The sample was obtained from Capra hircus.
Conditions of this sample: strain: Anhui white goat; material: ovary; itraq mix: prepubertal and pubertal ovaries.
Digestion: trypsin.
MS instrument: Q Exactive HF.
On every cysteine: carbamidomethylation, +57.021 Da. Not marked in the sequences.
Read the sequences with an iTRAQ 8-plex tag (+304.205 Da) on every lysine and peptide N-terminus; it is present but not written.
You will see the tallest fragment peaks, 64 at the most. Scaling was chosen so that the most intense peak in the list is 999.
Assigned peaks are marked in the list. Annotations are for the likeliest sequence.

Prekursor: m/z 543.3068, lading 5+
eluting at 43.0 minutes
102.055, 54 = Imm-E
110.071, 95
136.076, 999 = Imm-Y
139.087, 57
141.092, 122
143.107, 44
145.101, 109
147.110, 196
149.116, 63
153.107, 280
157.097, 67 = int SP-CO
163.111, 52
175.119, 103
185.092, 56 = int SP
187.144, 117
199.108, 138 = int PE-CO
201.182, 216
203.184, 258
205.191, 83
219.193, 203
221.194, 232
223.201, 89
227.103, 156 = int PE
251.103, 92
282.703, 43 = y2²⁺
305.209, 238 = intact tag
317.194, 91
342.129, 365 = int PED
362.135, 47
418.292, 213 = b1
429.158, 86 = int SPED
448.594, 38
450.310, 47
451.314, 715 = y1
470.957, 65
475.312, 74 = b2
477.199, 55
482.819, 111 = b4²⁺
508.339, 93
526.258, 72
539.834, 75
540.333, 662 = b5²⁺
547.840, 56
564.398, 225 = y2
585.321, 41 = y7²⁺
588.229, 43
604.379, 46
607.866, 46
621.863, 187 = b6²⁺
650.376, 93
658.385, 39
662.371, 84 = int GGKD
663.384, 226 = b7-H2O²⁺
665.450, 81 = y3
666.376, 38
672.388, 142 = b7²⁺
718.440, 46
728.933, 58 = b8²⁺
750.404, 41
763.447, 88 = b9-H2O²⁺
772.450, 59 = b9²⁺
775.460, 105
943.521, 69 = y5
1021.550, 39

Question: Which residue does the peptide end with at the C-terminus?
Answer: Lysine (K).

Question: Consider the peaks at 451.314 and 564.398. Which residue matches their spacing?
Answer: The two peaks differ by 113.084; this matches leucine or isoleucine (L/I), residue mass 113.084.

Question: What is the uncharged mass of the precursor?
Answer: (m/z − 1.00728) × 5 = 2711.498 Da.

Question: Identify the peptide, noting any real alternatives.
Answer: {"LGGKDYTLSPEDYTLK": 0.99}

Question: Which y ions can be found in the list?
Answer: y1, y2, y3, y5 and y7.

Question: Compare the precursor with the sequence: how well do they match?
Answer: Referenced to the computed m/z of 543.3103, the error is -6.4 ppm.

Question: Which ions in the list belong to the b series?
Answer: b1, b2, b4, b5, b6, b7, b8 and b9.

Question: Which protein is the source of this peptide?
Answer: Cathepsin D (A0A8C2PAX4), residues 305 to 320; number of other genes with the same peptide: 6.